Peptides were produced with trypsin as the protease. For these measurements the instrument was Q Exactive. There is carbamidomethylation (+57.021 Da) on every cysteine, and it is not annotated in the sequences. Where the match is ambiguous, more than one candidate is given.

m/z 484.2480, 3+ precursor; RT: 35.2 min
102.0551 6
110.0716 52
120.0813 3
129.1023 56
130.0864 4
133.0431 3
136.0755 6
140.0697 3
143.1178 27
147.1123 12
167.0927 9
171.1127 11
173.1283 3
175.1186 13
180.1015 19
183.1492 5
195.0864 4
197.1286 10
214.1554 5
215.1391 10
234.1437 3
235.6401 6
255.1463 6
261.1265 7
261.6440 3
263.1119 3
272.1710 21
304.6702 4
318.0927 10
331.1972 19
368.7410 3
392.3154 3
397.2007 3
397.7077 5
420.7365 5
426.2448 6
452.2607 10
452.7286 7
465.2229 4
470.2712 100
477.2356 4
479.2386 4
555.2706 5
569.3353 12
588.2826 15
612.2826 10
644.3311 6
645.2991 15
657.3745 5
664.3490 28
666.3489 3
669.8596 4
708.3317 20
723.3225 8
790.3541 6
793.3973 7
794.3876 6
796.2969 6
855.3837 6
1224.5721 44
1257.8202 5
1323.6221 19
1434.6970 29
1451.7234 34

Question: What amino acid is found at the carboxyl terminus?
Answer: That is arginine (R).

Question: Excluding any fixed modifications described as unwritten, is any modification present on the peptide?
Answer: None to report.

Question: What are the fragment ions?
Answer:
m/z 175.1186: y1 +R
m/z 272.1710: y2 +P
m/z 470.2712: y4 +PT
m/z 235.6401: y4 2+
m/z 664.3490: y6 +GH
m/z 793.3973: y7 +E
m/z 397.2007: y7 2+
m/z 612.2826: y11 2+
m/z 255.1463: y2-NH3
m/z 452.2607: y4-H2O
m/z 318.0927: internal DSD
m/z 102.0551: imm. E
m/z 110.0716: imm. H

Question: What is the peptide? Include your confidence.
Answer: KVDSDLEGHPTPR
Assignment confidence: firm

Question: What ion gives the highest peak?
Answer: Assignment for m/z 470.2712: y4, i.e. the last 4 residues (PTPR), charge 1+.

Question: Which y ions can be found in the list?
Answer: y1, y2, y4, y6, y7 and y11.